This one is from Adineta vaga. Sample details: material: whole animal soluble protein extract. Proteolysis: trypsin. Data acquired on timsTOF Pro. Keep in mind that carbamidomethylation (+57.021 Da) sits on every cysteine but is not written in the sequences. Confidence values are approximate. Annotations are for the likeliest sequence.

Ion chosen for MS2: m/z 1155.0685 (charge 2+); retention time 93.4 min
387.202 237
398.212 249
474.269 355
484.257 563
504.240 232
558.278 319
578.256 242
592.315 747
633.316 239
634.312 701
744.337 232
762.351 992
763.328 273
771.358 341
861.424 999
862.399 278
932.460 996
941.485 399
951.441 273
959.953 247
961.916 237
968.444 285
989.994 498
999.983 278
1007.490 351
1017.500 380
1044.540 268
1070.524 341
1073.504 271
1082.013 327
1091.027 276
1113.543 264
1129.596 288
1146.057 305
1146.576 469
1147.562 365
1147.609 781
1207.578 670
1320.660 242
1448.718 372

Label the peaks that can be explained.
592.315 y5, 941.485 y8, 1070.524 y9, 1207.578 y10, 1320.660 y11, 1448.718 y13, 633.316 b6, 762.351 b7, 861.424 b8, 932.460 b9, 959.953 b18 2+, 1082.013 b20 2+, 484.257 b5-H2O, 744.337 b7-H2O, 951.441 b18-NH3 2+, 1007.490 b19-H2O 2+, 1073.504 b20-NH3 2+, 1146.057 p-H2O 2+, 1146.576 p-NH3 2+

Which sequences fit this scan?
PSFLGMEVAGIHETTFNSIMK - 0.99

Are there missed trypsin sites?
No missed cleavages.

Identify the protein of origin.
NAD(P)(+)--arginine ADP-ribosyltransferase (XAT740_LOCUS30237, A0A815FLP6, Adineta ricciae), residues 32 to 52 (other genes whose proteins hold it: 12).

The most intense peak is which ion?
The identity of the m/z 861.424 peak is b8: the first 8 residues (PSFLGMEV), charge 1+.